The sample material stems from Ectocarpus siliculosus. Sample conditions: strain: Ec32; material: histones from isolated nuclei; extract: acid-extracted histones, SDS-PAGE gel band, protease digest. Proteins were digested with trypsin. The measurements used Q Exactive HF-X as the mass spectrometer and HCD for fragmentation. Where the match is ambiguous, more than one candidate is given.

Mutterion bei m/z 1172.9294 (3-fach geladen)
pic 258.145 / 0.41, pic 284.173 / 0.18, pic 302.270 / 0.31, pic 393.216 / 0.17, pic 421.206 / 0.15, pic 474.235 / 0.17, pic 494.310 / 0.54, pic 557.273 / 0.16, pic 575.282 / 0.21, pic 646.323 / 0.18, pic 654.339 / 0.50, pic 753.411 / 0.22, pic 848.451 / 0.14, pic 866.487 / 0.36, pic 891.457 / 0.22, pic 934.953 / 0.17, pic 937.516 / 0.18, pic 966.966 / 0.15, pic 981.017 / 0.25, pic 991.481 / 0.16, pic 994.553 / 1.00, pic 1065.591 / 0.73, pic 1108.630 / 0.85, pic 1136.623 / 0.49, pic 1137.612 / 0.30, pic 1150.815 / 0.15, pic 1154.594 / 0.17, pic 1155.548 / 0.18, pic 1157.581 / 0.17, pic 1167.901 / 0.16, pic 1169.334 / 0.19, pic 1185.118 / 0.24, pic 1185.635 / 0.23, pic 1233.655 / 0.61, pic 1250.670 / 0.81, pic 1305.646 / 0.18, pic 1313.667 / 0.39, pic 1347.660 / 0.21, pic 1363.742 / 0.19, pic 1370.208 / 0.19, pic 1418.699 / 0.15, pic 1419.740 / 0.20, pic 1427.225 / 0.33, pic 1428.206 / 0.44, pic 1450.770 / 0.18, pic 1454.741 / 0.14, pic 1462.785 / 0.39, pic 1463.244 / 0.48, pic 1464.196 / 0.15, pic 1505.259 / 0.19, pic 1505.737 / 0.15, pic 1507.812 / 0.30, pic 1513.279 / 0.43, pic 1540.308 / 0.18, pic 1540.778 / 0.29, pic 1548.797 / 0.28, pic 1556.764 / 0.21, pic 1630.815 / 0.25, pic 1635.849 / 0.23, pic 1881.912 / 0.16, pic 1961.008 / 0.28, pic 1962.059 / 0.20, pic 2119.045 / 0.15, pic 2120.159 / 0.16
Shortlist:
1. GSIYATANIC[+57.0215]PHLGTPLDQGSINAAGALVC[+57.0215]PLHK - 0.99
Modifications: carbamidomethylation on C10 and carbamidomethylation on C30
Mass error: +0.3 ppm
Matched intensity: 60%
Cleavages seen: 23 of 33
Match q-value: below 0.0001
Protein: Ferredoxin component (Esi_0059_0038, D8LQ48)
Precursor neutral mass: 3515.766 Da
Stretches of unproven order: G1-I3, T6-A7, H12-T15, P16-D18, P31-L32, H33-K34
Peak identities:
994.553,y(9)
1250.670,y(12)
1065.591,y(10)
1233.655,y(24)^2
494.310,y(4)
654.339,y(5)
1136.623,y(11)
1513.279,y(29)^2
258.145,b(3)
1313.667,y(25)^2
866.487,y(7)
1427.225,y(27)^2
1507.812,y(15)
1548.797,y(30)^2
1961.008,y(19)
981.017,y(19)^2
1185.118,y(23)^2
1635.849,y(16)
753.411,y(6)
891.457,b(9)
1556.764,b(15)
575.282,b(6)-18
1363.742,y(13)
1370.208,y(26)^2
646.323,b(7)-18
284.173,y(2)
1450.770,y(14)
937.516,y(8)
474.235,b(5)-18
393.216,a(4)
1881.912,b(18)
1418.699,y(27)-17^2
421.206,b(4)